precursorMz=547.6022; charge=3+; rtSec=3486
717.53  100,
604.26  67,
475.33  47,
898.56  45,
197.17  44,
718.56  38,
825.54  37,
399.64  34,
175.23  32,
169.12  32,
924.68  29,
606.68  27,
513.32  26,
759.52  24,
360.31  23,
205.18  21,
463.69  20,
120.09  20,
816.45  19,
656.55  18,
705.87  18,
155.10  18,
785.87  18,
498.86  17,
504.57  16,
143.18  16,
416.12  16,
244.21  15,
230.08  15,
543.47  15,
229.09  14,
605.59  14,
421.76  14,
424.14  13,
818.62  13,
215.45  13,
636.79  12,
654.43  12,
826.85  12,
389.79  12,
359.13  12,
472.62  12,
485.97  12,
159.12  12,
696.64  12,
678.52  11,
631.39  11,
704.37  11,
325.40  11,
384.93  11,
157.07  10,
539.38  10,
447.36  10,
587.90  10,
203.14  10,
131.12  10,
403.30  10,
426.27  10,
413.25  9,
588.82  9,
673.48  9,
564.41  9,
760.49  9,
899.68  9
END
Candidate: TGEKDFFVLEDNAR
Est. probability: 99%
Molecular formula: C72H109N19O25; Error: +0.3 ppm; Explained intensity: 39%; Bond coverage: 8 of 13; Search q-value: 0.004; From protein: Circularly permuted type 2 ATP-grasp protein (BK022_10335, A0A1S1P613); Residues: 155-168; Observed mass: 1639.785 Da
Peak labels: y1 +R at 175.23; y3 +NA at 360.31; y4 +D at 475.33; y5 +E at 604.26; y6 +L at 717.53; y7 +V at 816.45; b2 +TG at 159.12; b6 at 678.52; b7 +F at 825.54; b7(2+) at 413.25; b8 +V at 924.68; b5-18 at 513.32; a2 at 131.12; Imm-F at 120.09; y6 M+1 at 718.56

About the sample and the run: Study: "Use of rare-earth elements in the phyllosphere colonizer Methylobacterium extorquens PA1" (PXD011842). The sample derives from Methylorubrum extorquens PA1. Digest: trypsin. The spectra come from Orbitrap Fusion, and fragmentation was by HCD. Fragments were measured at unit resolution, so match them within 0.5 m/z.